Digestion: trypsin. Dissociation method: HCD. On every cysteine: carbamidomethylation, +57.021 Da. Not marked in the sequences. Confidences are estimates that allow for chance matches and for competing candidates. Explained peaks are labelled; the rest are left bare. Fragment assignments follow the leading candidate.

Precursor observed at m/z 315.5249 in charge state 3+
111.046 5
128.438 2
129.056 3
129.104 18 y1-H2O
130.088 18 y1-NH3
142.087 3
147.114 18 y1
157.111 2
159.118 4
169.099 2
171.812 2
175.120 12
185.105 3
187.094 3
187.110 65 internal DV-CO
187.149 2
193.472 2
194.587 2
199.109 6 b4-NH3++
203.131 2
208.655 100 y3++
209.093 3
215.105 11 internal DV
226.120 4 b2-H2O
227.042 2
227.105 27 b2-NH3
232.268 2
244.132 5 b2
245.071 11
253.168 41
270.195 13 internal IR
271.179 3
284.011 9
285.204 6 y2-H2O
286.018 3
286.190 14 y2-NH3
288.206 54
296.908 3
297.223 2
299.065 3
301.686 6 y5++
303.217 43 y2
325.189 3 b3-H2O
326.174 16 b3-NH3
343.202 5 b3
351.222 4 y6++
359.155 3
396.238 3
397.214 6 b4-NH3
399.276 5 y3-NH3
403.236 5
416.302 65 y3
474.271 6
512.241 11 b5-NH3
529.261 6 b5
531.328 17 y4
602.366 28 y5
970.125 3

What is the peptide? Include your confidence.
KDVADIRK
P(correct): 0.99
Next best: none

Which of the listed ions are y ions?
y1, y2, y3, y4, y5 and y6.

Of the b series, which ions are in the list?
b2, b3 and b5.

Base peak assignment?
m/z 208.655 is due to y3++, that is, the last 3 residues (IRK), charge 2+.